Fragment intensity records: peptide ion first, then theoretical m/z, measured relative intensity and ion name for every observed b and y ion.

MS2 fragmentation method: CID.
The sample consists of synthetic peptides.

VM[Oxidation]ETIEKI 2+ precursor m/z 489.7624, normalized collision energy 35
247.111 27 b2+
260.197 23 y2+
366.711 3 y6++
376.154 37 b3+
389.239 20 y3+
424.215 26 b7++
440.228 18 y7++
477.201 13 b4+
502.324 7 y4+
590.285 14 b5+
603.371 22 y5+
719.328 34 b6+
732.414 100 y6+
847.423 22 b7+
879.449 14 y7+

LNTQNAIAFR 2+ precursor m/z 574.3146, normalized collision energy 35
175.119 9 y1+
228.134 22 b2+
322.187 30 y2+
329.182 9 b3+
393.224 100 y3+
457.241 9 b4+
460.751 30 y8++
506.309 48 y4+
517.773 22 y9++
577.346 13 y5+
642.321 9 b6+
691.389 61 y6+
755.405 17 b7+
819.447 30 y7+
826.442 9 b8+
920.495 96 y8+
973.510 13 b9+

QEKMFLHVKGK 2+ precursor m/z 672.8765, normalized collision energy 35
258.108 7 b2+
284.682 1 y5++
332.229 1 y3+
341.224 5 y6++
386.203 1 b3+
544.326 9 y9++
571.313 3 b9++
599.824 7 b10++
608.847 17 y10++
664.312 100 b5+
681.441 2 y6+
828.509 1 y7+
914.455 2 b7+
959.549 9 y8+
1013.524 1 b8+
1087.645 14 y9+
1198.640 13 b10+
1216.687 13 y10+

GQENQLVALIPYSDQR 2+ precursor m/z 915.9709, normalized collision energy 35
303.178 2 y2+
505.237 1 y4+
670.315 2 b6+
765.353 100 y6+
769.384 7 b7+
823.431 4 y14++
840.421 4 b8+
878.437 23 y7+
953.505 13 b9+
991.521 10 y8+
1062.558 24 y9+
1066.589 49 b10+
1161.626 9 y10+
1274.710 3 y11+
1326.705 2 b12+

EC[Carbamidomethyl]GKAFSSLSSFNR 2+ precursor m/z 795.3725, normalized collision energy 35
289.162 3 y2+
290.081 4 b2+
347.102 2 b3+
434.187 1 b8++
436.230 9 y3+
475.197 5 b4+
522.759 2 y9++
523.262 24 y4+
534.245 30 b10++
546.234 12 b5+
558.278 2 y10++
610.294 40 y5+
622.325 10 y11++
650.836 16 y12++
651.295 18 b12++
693.302 15 b6+
708.317 2 b13++
723.378 21 y6+
730.851 49 y13++
780.334 8 b7+
810.410 36 y7+
867.367 4 b8+
897.442 76 y8+
980.451 6 b9+
1044.511 93 y9+
1067.483 7 b10+
1115.548 100 y10+
1154.515 3 b11+
1243.643 2 y11+
1300.664 8 y12+
1301.583 8 b12+
1415.626 2 b13+

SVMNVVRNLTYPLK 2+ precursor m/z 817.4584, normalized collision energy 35
260.197 2 y2+
357.250 39 y3+
432.191 1 b4+
502.798 3 y8++
520.313 13 y4+
531.260 3 b5+
557.805 2 b10++
621.361 7 y5+
630.328 5 b6+
639.337 1 b11++
658.888 3 y11++
687.864 3 b12++
724.408 13 y12++
734.445 3 y6+
744.406 3 b13++
773.942 3 y13++
786.429 11 b7+
848.488 4 y7+
900.472 4 b8+
1004.589 7 y8+
1013.556 12 b9+
1103.657 9 y9+
1114.604 24 b10+
1202.726 2 y10+
1277.667 100 b11+
1316.769 2 y11+
1447.809 2 y12+
1487.804 13 b13+

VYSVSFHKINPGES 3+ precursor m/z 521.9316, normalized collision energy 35
235.092 20 y2+
263.139 16 b2+
350.171 1 b3+
389.167 5 y4+
503.210 3 y5+
558.278 3 y10++
588.314 2 b10++
607.812 5 y11++
651.328 100 y12++
665.351 2 b12++
729.872 15 b13++
732.859 33 y13++

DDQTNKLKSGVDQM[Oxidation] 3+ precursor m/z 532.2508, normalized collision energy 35
166.053 9 y1+
231.061 5 b2+
294.112 5 y2+
359.120 5 b3+
408.198 2 b7++
409.139 9 y3+
460.167 3 b4+
472.246 20 b8++
508.207 3 y4+
511.271 23 y9++
515.762 8 b9++
544.273 3 b10++
568.292 5 y10++
593.807 25 b11++
618.816 9 y11++
651.320 72 b12++
652.261 17 y6+
682.846 12 y12++
702.305 3 b6+
715.350 100 b13++
815.389 11 b7+

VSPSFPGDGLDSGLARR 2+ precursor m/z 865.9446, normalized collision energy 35
331.220 2 y2+
371.193 1 b4+
402.257 2 y3+
472.767 36 y9++
515.341 2 y4+
518.261 10 b5+
530.281 2 y10++
572.363 3 y5+
607.318 14 y12++
659.395 100 y6+
672.335 6 b7+
680.852 6 y13++
724.368 9 y14++
772.894 48 y15++
774.422 5 y7+
778.889 2 b16++
787.362 21 b8+
816.410 6 y16++
844.384 6 b9+
887.506 8 y8+
944.527 99 y9+
957.468 2 b10+
1059.554 2 y10+
1072.495 26 b11+
1116.576 2 y11+
1213.628 6 y12+
1556.770 6 b16+